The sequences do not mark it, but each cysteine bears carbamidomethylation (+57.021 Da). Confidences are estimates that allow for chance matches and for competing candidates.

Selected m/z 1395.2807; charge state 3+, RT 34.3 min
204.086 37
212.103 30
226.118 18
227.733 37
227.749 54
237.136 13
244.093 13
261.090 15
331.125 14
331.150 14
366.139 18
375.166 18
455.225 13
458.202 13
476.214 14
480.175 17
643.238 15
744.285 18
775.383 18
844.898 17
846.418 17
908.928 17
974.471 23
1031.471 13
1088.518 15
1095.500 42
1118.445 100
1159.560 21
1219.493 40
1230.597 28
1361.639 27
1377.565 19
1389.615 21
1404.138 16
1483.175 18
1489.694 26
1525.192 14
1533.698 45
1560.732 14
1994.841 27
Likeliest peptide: NPHVQQAAQNAAMGAAQGAMNQPQTQYSATPNYTYSNEM, 0.99
PTMs: none
Elemental formula: C174H263N53O62S3
Theoretical neutral mass: 4182.8218 Da
Mass error: -0.4 ppm
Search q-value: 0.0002
Peak assignments: y4 at 480.175 | y5 at 643.238 | y6 at 744.285 | y9 at 1118.445 | y10 at 1219.493 | y12 at 1377.565 | y17 at 1994.841 | b2 at 212.103 | b7 at 775.383 | b8 at 846.418 | b9 at 974.471 | b10 at 1088.518 | b11 at 1159.560 | b12 at 1230.597 | b13 at 1361.639 | b15 at 1489.694 | b16 at 1560.732 | b17++ at 844.898 | b19++ at 908.928 | b21++ at 1031.471 | b22++ at 1095.500 | b27++ at 1404.138 | b29++ at 1483.175 | b30++ at 1533.698 | y2-H2O at 261.090 | b3-H2O at 331.150 | b30-NH3++ at 1525.192 | precursor-NH3+++ at 1389.615 | internal QP at 226.118 | internal HV at 237.136 | internal NE at 244.093 | internal SNE at 331.125 | internal PNY at 375.166 | internal QPQT at 455.225 | internal TPNY at 476.214

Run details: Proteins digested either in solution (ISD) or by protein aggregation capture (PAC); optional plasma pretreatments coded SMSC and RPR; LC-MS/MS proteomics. The proteins were cleaved with trypsin. Fragmentation | HCD.